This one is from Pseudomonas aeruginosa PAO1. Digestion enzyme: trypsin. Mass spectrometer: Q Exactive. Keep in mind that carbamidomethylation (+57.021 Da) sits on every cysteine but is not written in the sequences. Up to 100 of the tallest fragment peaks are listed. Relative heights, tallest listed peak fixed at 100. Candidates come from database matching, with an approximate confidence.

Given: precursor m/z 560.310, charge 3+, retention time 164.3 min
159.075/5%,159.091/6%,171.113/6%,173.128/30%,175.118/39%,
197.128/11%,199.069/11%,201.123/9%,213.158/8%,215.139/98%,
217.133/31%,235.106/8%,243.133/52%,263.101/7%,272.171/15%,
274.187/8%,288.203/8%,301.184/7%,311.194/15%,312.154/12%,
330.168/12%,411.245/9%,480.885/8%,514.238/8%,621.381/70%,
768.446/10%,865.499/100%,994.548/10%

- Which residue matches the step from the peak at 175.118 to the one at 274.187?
  Taking the difference yields 99.069, in agreement with valine (V), residue mass 99.068.

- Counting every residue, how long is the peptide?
  Residue count: 14.

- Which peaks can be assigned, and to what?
  175.118 y1+ +R, 274.187 y2+ +V, 411.245 y3+ +H, 621.381 y5+ +PL, 311.194 y5++, 768.446 y6+ +F, 865.499 y7+ +P, 994.548 y8+ +E, 243.133 b2+ +EI, 215.139 a2+, 173.128 int SL-CO, 201.123 int SL

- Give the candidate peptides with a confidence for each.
  EILESLEPFPLHVR
Conf.: firm, 99%

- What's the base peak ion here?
  The peak at m/z 865.499 is y7+: the last 7 residues (PFPLHVR), charge 1+.

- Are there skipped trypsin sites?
  No, none.

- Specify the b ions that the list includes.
  b2.